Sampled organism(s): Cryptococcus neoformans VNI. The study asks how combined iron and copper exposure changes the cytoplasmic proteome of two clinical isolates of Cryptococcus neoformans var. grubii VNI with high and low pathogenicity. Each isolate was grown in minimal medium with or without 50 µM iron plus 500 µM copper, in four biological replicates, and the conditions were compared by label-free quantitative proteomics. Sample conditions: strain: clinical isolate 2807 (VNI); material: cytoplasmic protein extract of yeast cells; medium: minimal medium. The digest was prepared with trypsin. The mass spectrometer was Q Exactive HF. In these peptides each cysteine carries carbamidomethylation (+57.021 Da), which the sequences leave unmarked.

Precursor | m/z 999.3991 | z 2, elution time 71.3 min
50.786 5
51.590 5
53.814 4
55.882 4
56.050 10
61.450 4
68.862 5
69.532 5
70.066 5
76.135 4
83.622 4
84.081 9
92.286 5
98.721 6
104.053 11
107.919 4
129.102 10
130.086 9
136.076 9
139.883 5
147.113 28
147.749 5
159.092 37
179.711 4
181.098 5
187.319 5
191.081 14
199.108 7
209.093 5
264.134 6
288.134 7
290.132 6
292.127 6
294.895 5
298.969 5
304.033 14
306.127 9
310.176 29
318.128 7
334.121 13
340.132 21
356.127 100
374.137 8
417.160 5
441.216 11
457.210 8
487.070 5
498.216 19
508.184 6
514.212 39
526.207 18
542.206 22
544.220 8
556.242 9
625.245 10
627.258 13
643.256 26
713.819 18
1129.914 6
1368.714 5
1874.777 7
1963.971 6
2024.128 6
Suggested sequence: EPM[Oxidation]WTSNYDTNSDMYK
Confidence: 90%
Lower-ranked matches: none in contention
Modified residues: oxidation on M3 | Formula: C85H120N20O32S2 | Bond coverage: 5 of 15 | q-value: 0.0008 | Neutral mass: 1996.784 Da | Stretches of unproven order: E1-M3, W4-S12
Fragment ions:
147.113: y1
310.176: y2
441.216: y3
556.242: y4
374.137: b3
129.102: y1-18
130.086: y1-17
209.093: b2-18
356.127: b3-18
542.206: b4-18
643.256: b5-18
199.108: a2
288.134: int(WT)
306.127: int(M[Oxidation]W-28)
334.121: int(M[Oxidation]W)
70.066: Imm-P
84.081: Imm-K-17
104.053: Imm-M
136.076: Imm-Y
159.092: Imm-W